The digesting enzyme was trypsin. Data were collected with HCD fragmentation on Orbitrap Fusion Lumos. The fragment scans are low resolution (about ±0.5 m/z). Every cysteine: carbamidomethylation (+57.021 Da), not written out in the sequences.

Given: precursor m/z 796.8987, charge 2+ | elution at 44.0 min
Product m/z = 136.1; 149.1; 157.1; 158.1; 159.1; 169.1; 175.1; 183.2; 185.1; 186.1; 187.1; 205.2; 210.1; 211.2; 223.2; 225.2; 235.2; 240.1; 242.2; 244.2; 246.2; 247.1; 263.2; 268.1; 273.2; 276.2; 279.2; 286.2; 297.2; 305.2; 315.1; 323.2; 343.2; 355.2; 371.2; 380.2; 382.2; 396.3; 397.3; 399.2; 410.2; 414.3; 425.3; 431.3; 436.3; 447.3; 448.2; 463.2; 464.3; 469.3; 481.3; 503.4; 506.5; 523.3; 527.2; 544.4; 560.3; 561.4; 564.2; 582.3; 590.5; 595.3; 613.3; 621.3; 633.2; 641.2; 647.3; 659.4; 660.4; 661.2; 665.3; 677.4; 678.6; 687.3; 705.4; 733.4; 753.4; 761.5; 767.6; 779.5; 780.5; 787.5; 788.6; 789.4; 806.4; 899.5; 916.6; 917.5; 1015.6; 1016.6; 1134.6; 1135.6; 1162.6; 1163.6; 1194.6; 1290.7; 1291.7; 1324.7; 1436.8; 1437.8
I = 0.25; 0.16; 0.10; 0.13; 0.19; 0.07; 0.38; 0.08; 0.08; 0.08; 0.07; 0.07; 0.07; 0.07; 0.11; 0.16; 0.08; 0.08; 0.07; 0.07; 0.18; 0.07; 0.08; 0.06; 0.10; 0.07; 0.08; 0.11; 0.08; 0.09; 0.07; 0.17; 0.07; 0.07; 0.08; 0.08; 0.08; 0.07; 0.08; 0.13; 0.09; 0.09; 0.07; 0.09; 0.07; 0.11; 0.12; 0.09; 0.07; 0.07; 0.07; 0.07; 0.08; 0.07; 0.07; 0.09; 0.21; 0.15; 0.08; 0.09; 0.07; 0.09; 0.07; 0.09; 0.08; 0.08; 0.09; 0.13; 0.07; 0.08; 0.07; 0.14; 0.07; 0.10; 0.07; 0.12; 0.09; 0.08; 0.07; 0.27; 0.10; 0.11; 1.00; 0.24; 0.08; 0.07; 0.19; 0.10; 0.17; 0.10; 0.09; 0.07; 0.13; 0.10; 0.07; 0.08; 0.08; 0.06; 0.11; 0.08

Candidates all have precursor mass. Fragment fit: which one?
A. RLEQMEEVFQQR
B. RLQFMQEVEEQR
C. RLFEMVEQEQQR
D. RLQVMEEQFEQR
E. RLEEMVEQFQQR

Final answer: A, RLEQMEEVFQQR. Matched b and y ions per candidate: 13 for A, 7 for B, 8 for C, 3 for D and 10 for E.

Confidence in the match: 0.99
Assignments: y1 175.1 | y3 431.3 | y5 677.4 | y6 806.4 | y9 1194.6 | y11 1436.8 | b3 399.2 | b6 787.5 | b7 916.6 | b8 1015.6 | b9 1162.6 | b10 1290.7 | y1-18 157.1 | y2-17 286.2 | y3-17 414.3 | y4-18 560.3 | y5-18 659.4 | b3-17 382.2 | b7-17 899.5 | a2 242.2 | a9 1134.6 | y5+i 678.6 | b8+i 1016.6 | b9+i 1163.6 | b10+i 1291.7 | y11+i 1437.8